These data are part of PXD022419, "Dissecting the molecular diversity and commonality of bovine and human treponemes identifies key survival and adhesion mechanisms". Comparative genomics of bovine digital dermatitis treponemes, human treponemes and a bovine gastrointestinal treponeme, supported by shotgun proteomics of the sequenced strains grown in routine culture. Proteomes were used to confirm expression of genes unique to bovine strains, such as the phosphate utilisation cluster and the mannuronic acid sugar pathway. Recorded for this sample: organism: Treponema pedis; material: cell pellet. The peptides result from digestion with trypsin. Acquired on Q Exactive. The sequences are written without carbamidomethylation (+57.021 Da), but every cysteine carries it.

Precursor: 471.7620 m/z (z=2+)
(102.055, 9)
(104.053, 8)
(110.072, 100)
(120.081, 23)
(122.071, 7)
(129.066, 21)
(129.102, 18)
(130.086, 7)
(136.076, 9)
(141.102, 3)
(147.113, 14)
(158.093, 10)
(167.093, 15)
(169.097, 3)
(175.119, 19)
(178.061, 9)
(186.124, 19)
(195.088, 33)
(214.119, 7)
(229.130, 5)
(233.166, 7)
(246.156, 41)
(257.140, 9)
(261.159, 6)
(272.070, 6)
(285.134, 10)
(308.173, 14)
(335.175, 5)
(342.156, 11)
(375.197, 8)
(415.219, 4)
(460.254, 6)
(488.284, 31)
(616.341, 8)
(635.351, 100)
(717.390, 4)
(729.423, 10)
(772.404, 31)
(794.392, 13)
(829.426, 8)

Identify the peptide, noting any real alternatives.
IGHFIEAR (very strong)

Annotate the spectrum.
- 102.055: E immonium
- 110.072: H immonium
- 120.081: F immonium
- 158.093: y1-17
- 167.093: int(GH-28)
- 175.119: y1
- 195.088: int(GH)
- 229.130: y2-17
- 233.166: int(FI-28)
- 246.156: y2
- 257.140: int(HF-28)
- 261.159: int(FI)
- 285.134: int(HF)
- 308.173: b3
- 342.156: int(GHF)
- 375.197: y3
- 415.219: y7^2+
- 488.284: y4
- 635.351: y5
- 772.404: y6
- 829.426: y7

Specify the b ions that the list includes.
b3.